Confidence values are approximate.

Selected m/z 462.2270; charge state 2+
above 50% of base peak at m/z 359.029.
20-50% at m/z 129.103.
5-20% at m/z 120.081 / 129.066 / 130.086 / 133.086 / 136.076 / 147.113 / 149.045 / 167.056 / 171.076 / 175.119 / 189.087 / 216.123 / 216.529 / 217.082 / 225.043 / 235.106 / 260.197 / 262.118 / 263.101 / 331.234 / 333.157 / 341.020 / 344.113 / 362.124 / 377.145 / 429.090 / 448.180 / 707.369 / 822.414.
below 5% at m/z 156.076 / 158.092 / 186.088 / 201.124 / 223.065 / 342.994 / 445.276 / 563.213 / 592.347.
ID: TDDFNALK (almost certain)
Mass error: -0.2 ppm | Specificity: one end was not made by the enzyme | Order not shown by the fragments: T1-D2
Ions assigned:
mz,ion
129.103,y1-18
120.081,imm(F)
147.113,y1
189.087,a2
377.145,int DFN
217.082,b2
130.086,y1-17
331.234,y3
448.180,int DFNA
707.369,y6
333.157,int FNA
260.197,y2
592.347,y5
445.276,y4

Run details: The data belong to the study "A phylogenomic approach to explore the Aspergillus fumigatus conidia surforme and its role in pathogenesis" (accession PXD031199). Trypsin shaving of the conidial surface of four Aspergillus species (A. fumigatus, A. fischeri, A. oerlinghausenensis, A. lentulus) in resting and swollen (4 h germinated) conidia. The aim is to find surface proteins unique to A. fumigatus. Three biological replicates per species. Trypsin shaving of 1e9 conidia for 5 min at 37 C, filtered, acidified, dried; nanoLC (C18, 90 min gradient) on Q Exactive HF, Top15 DDA, positive mode. Sample conditions: material: conidial surface peptides (trypsin shaving); medium: potato dextrose agar. Digestion protease: trypsin. For these measurements the instrument was Q Exactive HF.